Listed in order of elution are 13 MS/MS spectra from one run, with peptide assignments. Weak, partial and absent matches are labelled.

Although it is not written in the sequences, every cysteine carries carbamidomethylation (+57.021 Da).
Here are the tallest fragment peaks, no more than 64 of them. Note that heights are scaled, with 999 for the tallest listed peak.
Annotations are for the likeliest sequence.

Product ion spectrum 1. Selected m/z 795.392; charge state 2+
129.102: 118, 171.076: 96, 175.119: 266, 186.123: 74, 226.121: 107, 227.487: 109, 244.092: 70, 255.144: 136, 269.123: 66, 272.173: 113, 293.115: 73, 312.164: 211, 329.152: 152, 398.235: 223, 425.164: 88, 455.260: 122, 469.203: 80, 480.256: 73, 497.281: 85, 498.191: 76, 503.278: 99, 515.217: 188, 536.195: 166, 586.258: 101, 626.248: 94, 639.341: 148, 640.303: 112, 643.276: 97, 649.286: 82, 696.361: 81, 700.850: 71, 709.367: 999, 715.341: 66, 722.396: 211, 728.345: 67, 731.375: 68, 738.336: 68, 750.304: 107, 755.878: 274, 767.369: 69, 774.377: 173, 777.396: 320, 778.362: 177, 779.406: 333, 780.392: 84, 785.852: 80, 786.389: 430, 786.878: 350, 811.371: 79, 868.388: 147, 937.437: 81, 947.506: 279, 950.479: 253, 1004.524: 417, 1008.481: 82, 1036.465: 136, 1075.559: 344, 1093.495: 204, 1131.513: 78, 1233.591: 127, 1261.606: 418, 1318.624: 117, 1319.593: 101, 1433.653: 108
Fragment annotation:
ion	m/z
y1	175.119
y2-NH3	255.144
y2	272.173
y3-NH3	312.164
b3	329.152
y5-NH3	480.256
y5	497.281
b5-NH3	498.191
b5	515.217
b6	586.258
b7-NH3	626.248
b7	643.276
y16-NH3(2+)	700.850
y16(2+)	709.367
y8	722.396
y9	779.406
precursor-H2O(2+)	786.389
precursor-NH3(2+)	786.878
b9	811.371
b10	868.388
y11	947.506
y12	1004.524
a12	1008.481
b12	1036.465
y13	1075.559
b13	1093.495
a15	1233.591
b15	1261.606
b16	1318.624
Putative IDs:
- GDRGEAGPAGPAGPAGPR (secure, 99%)
Elemental formula: C65H104N24O23
Matched intensity: 61%
Bond coverage: 12 of 17
Species: Bos taurus

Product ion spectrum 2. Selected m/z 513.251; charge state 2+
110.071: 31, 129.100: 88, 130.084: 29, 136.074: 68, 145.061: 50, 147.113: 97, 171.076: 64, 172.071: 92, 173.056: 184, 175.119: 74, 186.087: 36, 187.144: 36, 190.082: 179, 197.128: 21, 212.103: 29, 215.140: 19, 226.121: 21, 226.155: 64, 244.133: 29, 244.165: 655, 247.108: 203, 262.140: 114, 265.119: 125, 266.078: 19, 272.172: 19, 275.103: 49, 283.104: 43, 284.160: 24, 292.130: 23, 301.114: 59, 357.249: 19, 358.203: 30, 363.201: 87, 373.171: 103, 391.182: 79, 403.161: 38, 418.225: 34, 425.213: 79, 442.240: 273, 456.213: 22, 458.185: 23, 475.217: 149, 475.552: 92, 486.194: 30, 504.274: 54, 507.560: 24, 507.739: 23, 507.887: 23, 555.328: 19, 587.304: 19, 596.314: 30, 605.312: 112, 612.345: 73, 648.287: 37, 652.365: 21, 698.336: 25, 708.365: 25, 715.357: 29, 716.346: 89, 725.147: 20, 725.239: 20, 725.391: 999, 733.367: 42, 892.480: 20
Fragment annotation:
ion	m/z
a2	145.061
b2	173.056
y1	175.119
y2	272.172
b3-H2O	283.104
internal-P(ox)GL	284.160
b3	301.114
y7(2+)	363.201
y4-NH3	425.213
y4	442.240
y5	555.328
y6	612.345
y7-NH3	708.365
y7	725.391
Putative IDs:
- DGQP(ox)GLP(ox)GPR (favoured, 75%)

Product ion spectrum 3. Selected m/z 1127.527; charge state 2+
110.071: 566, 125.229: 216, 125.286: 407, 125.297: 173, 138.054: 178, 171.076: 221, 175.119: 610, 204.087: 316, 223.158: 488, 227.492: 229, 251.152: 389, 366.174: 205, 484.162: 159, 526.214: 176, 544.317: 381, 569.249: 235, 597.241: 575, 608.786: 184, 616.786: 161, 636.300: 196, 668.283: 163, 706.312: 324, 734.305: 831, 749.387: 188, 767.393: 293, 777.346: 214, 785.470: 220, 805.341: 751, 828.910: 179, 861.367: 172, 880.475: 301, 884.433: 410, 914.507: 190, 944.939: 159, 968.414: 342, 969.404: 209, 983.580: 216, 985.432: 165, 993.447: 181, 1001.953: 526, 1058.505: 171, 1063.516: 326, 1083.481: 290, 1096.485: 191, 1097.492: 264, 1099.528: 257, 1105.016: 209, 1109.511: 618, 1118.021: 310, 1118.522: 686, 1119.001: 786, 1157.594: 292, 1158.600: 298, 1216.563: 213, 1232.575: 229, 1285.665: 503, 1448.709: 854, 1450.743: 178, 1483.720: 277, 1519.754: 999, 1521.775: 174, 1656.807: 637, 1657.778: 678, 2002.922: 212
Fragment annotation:
ion	m/z
immonium H	110.071
y1	175.119
a2	223.158
b2	251.152
b3	366.174
internal-DCAH	484.162
b4	526.214
y5	544.317
a5	569.249
b5	597.241
a6	706.312
b6	734.305
a7	777.346
y7	785.470
b7	805.341
y14(2+)	828.910
y8	914.507
b8	968.414
y17-NH3(2+)	993.447
y17(2+)	1001.953
y18(2+)	1058.505
precursor-H2O(2+)	1118.021
precursor-NH3(2+)	1118.522
y10	1157.594
y10 iso1	1158.600
y11	1285.665
y12	1448.709
y13	1519.754
y14	1656.807
y17	2002.922
Putative IDs:
- HIDCAHAYQNEEQIGQAIR isolated at M+1 (secure, 99%)
Elemental formula: C94H145N31O32S
Matched intensity: 57%
Bond coverage: 13 of 18

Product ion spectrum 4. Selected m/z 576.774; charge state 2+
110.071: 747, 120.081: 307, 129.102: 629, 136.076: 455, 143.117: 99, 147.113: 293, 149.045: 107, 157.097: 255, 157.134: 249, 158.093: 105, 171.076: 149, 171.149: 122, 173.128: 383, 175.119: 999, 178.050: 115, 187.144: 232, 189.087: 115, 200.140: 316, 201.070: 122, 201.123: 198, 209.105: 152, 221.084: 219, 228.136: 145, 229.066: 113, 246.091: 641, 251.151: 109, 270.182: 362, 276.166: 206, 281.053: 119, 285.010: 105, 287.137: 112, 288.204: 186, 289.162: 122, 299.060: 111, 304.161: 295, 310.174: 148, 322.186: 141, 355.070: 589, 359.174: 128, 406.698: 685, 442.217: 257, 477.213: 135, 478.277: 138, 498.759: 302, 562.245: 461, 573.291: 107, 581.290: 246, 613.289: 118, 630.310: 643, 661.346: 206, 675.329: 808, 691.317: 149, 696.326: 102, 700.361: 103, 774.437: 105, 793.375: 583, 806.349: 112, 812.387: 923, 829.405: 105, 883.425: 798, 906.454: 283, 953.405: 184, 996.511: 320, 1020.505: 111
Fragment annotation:
ion	m/z
immonium H	110.071
immonium F	120.081
immonium Y	136.076
y1-NH3	158.093
y1	175.119
b2-NH3	229.066
b2	246.091
y2	289.162
b3	359.174
y4	573.291
y5-NH3	613.289
y5	630.310
y6	793.375
y7	906.454
y8	1020.505
Putative IDs:
- MNLYGFHNR isolated at M+1 (secure, 99%)
Elemental formula: C51H74N16O13S
Matched intensity: 30%
Bond coverage: 7 of 8
Species: Bos taurus

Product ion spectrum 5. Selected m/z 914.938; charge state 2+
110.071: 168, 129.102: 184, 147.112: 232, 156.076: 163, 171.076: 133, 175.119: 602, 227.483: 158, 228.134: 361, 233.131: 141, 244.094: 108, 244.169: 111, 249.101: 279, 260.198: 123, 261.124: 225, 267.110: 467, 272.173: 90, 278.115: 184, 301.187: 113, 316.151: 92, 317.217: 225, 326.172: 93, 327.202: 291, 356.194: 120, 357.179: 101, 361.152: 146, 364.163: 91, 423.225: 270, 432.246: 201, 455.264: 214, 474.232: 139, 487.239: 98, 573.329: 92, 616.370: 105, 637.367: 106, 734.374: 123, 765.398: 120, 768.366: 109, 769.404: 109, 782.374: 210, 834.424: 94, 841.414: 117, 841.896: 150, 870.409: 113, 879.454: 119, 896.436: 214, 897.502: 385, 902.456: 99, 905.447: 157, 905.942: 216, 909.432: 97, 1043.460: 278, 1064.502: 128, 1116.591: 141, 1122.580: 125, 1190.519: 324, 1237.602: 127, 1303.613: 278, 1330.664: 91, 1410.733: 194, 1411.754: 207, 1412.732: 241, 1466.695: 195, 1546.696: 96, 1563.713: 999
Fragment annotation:
ion	m/z
immonium H	110.071
y1-H2O	129.102
y1	147.112
y2	260.198
b3	316.151
precursor-H2O(2+)	905.447
precursor-H2O(2+) iso1	905.942
y10	1122.580
y11	1237.602
Putative IDs:
- LDSFQDTGMDHHALLK isolated at M+1 (favoured, 70%)

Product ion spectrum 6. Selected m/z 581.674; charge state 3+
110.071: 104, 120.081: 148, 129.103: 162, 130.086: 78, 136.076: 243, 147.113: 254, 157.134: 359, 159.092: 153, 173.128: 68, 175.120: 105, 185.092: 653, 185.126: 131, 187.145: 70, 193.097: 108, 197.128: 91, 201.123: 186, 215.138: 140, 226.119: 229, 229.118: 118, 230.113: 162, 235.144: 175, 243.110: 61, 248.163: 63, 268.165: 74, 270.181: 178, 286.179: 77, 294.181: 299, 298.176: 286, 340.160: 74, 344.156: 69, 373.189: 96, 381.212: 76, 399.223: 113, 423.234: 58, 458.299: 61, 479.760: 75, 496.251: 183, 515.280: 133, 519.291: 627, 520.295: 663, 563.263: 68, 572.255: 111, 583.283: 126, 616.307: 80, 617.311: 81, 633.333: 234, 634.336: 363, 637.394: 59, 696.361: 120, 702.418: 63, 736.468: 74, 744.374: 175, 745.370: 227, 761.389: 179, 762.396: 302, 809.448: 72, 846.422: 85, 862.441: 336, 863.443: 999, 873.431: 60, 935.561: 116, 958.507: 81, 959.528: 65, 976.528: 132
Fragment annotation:
ion	m/z
immonium H	110.071
immonium F	120.081
y1-H2O	129.103
y1-NH3	130.086
immonium Y	136.076
y1	147.113
a2	157.134
b2	185.126
y2	248.163
y5-H2O(2+)	294.181
y4	458.299
y6	702.418
Putative IDs:
- AISYHLVQKPFPLTK isolated at M+1 (uncertain, 55%)
- PVPSPAARRLEHLTAK (outside chance, 10%)
The fragments do not clearly separate these candidates.

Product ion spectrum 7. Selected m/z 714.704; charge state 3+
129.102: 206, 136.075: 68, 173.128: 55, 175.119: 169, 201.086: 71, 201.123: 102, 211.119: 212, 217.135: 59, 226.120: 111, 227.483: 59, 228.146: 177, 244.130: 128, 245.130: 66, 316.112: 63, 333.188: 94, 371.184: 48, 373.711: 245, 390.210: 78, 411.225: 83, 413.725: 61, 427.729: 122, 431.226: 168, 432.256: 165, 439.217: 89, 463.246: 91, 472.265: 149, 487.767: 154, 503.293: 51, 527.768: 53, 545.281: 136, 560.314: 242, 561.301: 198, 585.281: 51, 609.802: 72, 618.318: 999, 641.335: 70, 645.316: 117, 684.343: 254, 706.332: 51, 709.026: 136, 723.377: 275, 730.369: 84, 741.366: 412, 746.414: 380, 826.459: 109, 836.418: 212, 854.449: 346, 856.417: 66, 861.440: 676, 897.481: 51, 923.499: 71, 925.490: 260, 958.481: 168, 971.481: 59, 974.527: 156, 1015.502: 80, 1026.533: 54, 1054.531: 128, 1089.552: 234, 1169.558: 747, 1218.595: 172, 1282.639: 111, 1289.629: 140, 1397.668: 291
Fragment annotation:
ion	m/z
immonium Y	136.075
a2	173.128
y1	175.119
b2	201.123
y3	333.188
y4	390.210
y5	503.293
y6	560.314
precursor-NH3(3+)	709.026
y7	723.377
y9	923.499
Putative IDs:
- LSSVRPGGFGSSSSLYGLGASR (probable, 90%)
Elemental formula: C92H148N28O31
Matched intensity: 12%
Bond coverage: 8 of 21
Species: Bos taurus

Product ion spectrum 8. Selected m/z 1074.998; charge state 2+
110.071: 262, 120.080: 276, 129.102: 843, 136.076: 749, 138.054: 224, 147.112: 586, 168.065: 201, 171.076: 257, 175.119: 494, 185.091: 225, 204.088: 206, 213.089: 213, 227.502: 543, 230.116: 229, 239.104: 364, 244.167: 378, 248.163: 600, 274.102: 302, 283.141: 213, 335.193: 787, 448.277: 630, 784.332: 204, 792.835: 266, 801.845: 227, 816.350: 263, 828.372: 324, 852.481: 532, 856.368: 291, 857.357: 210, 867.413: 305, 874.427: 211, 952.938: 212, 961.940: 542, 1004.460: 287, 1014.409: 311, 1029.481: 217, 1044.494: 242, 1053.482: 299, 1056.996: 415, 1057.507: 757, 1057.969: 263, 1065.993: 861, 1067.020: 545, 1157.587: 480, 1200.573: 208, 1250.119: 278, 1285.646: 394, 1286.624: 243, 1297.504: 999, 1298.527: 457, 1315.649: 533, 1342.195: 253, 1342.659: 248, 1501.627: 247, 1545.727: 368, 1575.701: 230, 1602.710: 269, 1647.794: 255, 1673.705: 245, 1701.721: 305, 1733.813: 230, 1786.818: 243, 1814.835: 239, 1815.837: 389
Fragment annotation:
ion	m/z
immonium F	120.080
y1-H2O	129.102
y1	147.112
b3	230.116
y2	248.163
internal-SAD	274.102
b4-H2O	283.141
y3	335.193
y4	448.277
b9-H2O	816.350
y8	852.481
y17(2+)	867.413
precursor-H2O(2+)	1065.993
y11	1157.587
b14	1297.504
y13	1315.649
b16	1501.627
y15	1545.727
b18	1701.721
y17	1733.813
a19	1786.818
b19	1814.835
b19 iso1	1815.837
Putative IDs:
- AASADSTTEGTPADGFTVLSTK and a sodium ion in place of a proton (+21.982 Da), position not fixed by the fragments (probable, 90%)
Species: Bos taurus

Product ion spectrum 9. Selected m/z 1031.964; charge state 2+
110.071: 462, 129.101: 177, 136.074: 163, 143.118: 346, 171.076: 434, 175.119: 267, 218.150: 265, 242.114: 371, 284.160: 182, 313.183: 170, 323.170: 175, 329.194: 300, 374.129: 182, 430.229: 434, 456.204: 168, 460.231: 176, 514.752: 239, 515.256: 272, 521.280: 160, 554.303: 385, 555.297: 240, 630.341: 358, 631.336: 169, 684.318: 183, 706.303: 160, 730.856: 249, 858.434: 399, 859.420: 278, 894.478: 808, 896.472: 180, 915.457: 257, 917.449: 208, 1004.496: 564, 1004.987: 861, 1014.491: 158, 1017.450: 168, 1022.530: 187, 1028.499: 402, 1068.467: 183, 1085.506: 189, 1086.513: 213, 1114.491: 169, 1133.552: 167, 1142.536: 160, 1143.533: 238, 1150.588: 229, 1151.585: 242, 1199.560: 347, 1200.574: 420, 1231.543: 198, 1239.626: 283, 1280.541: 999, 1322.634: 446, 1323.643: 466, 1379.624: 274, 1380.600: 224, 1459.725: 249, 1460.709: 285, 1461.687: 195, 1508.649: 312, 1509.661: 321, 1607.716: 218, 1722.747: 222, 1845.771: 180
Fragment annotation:
ion	m/z
y1-H2O	129.101
y2	218.150
b3	242.114
internal-PSV	284.160
b4-H2O	323.170
y4	430.229
b5	456.204
b7	684.318
y9	1068.467
y11	1280.541
b13	1322.634
b13 iso1	1323.643
y12	1379.624
y13	1508.649
y13 iso1	1509.661
y14	1607.716
y15	1722.747
b17	1845.771
Putative IDs:
- GPSVDVEVPDVDLECPDAK and a sodium ion in place of a proton (+21.982 Da), position not fixed by the fragments (probable, 90%)
Species: Bos taurus

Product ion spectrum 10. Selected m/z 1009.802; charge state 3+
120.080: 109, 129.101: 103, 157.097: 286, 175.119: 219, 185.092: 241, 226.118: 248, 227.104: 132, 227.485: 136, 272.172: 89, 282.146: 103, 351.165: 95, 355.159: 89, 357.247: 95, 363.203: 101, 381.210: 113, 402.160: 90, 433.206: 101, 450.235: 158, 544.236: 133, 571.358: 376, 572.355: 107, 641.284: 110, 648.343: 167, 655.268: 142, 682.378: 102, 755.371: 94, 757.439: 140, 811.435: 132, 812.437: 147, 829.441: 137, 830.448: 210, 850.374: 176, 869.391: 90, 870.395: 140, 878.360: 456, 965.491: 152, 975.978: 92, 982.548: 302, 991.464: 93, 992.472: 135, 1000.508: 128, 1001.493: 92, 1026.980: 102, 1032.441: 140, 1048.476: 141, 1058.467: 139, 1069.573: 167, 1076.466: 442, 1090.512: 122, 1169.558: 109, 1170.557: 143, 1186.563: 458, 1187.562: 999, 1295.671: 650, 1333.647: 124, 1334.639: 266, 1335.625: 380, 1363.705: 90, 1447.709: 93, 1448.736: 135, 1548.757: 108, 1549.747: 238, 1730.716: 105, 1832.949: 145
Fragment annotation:
ion	m/z
immonium F	120.080
y1	175.119
internal-PQE	355.159
internal-SFPT	433.206
y5	571.358
y11(2+)	648.343
internal-PQEN(deam)GQ	655.268
y6	757.439
a8	850.374
b8	878.360
y8	982.548
b10-H2O	1058.467
y9	1069.573
b10	1076.466
y11	1295.671
b16	1730.716
Putative IDs:
- RADDEGSFPTPQEN(deam)GQPESPQWPSLVR isolated at M+2 (probable, 85%)
Elemental formula: C130H193N37O47
Matched intensity: 32%
Bond coverage: 8 of 26
Species: Bos taurus

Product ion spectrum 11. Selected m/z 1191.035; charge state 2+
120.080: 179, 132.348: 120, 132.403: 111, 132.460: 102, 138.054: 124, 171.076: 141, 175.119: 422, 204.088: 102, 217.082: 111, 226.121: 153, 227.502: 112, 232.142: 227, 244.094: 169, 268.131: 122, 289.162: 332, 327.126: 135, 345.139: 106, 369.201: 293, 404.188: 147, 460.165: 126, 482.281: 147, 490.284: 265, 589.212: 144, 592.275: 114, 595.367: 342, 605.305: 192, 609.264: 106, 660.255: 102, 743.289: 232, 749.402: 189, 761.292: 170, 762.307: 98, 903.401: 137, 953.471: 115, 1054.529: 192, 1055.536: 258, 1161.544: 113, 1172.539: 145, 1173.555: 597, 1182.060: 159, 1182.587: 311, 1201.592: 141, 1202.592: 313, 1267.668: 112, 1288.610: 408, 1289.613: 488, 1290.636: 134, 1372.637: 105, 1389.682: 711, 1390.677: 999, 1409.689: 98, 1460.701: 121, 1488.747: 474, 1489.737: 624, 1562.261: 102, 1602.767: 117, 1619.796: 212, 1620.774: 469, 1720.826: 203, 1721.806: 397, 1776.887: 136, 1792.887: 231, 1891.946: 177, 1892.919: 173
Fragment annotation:
ion	m/z
immonium F	120.080
y1	175.119
b2	217.082
y2	232.142
b3-H2O	327.126
b3	345.139
y3	369.201
b4	460.165
y4	482.281
b5	589.212
y5	595.367
b6	660.255
b7-H2O	743.289
b7	761.292
y8	953.471
y9	1054.529
y9 iso1	1055.536
y10	1201.592
y10 iso1	1202.592
y11	1288.610
y11 iso1	1289.613
y12-NH3	1372.637
y12	1389.682
y12 iso1	1390.677
y13	1488.747
y14-NH3	1602.767
y14	1619.796
y15	1720.826
Putative IDs:
- DTQDEATMVTSFTNEDLLHGR isolated at M+1 (secure, 99%)
Elemental formula: C98H154N28O39S
Matched intensity: 52%
Bond coverage: 17 of 20
Species: Bos taurus

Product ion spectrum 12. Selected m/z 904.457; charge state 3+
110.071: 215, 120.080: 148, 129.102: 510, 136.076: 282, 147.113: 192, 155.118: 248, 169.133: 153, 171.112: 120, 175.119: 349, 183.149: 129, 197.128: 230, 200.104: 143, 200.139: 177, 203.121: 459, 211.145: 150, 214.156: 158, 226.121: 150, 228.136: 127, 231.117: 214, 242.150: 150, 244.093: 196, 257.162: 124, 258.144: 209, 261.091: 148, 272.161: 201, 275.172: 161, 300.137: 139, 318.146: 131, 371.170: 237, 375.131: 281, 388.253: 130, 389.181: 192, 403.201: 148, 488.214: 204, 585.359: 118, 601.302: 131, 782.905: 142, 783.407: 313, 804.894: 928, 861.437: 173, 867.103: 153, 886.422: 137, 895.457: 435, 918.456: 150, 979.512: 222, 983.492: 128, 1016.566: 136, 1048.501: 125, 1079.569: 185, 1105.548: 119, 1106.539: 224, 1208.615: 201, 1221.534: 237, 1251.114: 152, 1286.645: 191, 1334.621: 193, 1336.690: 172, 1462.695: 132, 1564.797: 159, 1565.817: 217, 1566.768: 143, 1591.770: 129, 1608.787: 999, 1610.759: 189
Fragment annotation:
ion	m/z
immonium H	110.071
y1-H2O	129.102
y1	147.113
a2	203.121
b2	231.117
y2-H2O	257.162
y2-NH3	258.144
internal-SAI	272.161
y2	275.172
b3-H2O	300.137
b3	318.146
b4-H2O	371.170
internal-MEN	375.131
y3	388.253
b4	389.181
internal-MSAI	403.201
internal-LMEN	488.214
y14(2+)	804.894
y15(2+)	861.437
y16(2+)	918.456
y18(2+)	1048.501
y14-NH3	1591.770
y14	1608.787
Putative IDs:
- VMSAILMENIPGSENHEDIELLQK isolated at M+1 (probable, 90%)
Elemental formula: C116H192N30O40S2
Matched intensity: 46%
Bond coverage: 10 of 23
Species: Bos taurus

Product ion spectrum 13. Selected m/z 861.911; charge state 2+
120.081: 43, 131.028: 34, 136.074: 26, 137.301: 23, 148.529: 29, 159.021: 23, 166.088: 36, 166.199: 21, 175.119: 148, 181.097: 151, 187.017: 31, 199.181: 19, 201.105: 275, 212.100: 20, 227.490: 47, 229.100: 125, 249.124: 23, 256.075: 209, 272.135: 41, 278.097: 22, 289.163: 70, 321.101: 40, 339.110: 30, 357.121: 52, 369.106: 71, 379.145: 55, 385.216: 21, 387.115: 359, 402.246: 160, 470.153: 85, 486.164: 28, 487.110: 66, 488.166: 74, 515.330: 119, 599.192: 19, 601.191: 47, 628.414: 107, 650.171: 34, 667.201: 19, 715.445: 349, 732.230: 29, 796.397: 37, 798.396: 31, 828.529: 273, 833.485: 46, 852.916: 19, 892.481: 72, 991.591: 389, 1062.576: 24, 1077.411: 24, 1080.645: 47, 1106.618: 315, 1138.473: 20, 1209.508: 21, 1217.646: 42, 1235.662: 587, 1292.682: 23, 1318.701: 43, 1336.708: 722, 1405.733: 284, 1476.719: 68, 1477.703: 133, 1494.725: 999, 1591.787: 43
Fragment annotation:
ion	m/z
immonium Y	136.074
y1	175.119
y2-NH3	272.135
y2	289.163
internal-P(ox)CT(-h2o)-H2O	339.110
internal-P(ox)CT(-h2o)	357.121
y3-NH3	385.216
b3-H2O	387.115
y3	402.246
b4-H2O	470.153
internal-P(ox)CT(-h2o)E	486.164
b4	488.166
y4	515.330
b5-H2O	599.192
internal-P(ox)CT(-h2o)ED	601.191
y5	628.414
y6	715.445
b6	732.230
y13(2+)	796.397
y7	828.529
y8	991.591
y9	1106.618
y10-H2O	1217.646
y10	1235.662
y11	1318.701
y13	1591.787
Putative IDs:
- MP(ox)CT(-h2o)EDYLSLILNR (outside chance, 30%)

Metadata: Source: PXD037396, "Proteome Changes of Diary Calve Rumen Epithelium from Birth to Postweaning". The sample comes from Bos taurus. Recorded for this sample: strain: Holstein; material: rumen epithelium. The protein sample was treated with trypsin for digestion. The instrument in this experiment was Q Exactive HF; ions were fragmented by HCD.